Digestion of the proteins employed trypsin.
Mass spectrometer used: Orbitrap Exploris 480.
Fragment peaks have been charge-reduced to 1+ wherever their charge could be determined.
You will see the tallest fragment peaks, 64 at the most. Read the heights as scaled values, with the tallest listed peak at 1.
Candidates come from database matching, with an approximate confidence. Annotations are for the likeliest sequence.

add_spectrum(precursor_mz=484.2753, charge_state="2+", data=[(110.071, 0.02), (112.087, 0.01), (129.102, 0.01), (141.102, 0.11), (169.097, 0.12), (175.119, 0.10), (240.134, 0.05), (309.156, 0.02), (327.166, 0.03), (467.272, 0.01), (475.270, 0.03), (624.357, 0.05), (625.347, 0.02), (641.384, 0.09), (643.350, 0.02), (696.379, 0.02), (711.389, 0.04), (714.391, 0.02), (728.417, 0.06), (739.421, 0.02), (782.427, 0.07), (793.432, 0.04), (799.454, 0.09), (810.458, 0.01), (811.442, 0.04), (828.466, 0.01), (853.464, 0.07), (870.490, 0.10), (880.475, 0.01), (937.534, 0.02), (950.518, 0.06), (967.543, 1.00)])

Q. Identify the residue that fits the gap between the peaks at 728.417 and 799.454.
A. Here the gap is 71.037, a match for alanine (A) with its residue mass of 71.037.

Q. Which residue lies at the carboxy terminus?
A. Arginine, i.e. R.

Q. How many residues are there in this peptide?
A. Length: 9 residues.

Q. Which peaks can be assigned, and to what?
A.
175.119 y1
641.384 y5
728.417 y6
799.454 y7
870.490 y8
169.097 b2
240.134 b3
327.166 b4
793.432 b8
624.357 y5-NH3
711.389 y6-NH3
782.427 y7-NH3
853.464 y8-NH3
309.156 b4-H2O
141.102 a2
475.270 precursor-H2O++
967.543 precursor
467.272 int PNVR
112.087 imm R-NH3

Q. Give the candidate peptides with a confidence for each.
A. PAASPNVRR (99%)

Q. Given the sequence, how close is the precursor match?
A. The mass error is +0.1 ppm, as the calculated m/z is 484.2752.

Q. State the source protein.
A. Pyruvate carboxylase, mitochondrial (PC, P11498), residues 23 to 31.

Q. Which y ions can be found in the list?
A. y1, y5, y6, y7 and y8.

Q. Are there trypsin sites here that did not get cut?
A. 1, located after R8.